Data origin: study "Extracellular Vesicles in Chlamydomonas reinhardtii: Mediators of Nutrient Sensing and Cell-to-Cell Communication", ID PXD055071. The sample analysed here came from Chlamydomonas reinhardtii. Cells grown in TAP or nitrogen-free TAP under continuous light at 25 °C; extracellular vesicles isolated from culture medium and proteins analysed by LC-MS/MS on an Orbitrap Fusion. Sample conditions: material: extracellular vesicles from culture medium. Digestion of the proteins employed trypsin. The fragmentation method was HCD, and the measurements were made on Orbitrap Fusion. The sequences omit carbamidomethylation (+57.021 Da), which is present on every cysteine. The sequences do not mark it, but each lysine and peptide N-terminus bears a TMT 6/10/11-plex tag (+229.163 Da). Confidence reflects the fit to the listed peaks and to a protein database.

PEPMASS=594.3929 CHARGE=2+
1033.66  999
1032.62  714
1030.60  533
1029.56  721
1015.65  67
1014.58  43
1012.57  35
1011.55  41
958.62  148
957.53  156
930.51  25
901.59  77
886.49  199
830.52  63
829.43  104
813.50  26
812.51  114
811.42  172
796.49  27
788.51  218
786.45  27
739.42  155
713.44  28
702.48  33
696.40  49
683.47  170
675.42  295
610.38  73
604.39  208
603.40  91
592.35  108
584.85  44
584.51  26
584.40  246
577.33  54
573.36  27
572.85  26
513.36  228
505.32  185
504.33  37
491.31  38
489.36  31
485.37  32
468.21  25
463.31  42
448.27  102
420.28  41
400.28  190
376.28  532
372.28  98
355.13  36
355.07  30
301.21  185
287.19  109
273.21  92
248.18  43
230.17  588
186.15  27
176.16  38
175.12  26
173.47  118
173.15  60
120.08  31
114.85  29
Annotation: 376.28 = y1, 505.32 = y2, 604.39 = y3, 675.42 = y4, 788.51 = y5, 901.59 = y6, 287.19 = b1, 400.28 = b2, 513.36 = b3, 584.40 = b4, 683.47 = b5, 812.51 = b6, 372.28 = a2, 485.37 = a3, 230.17 = intact tag
Candidate: GLLAVEK (near certain)
Elemental formula: C49[13C]8H100N10[15N]2O14
Error: +1.8 ppm
Matched intensity: 36%
Bond coverage: 6 of 6
Order not shown by the fragments: none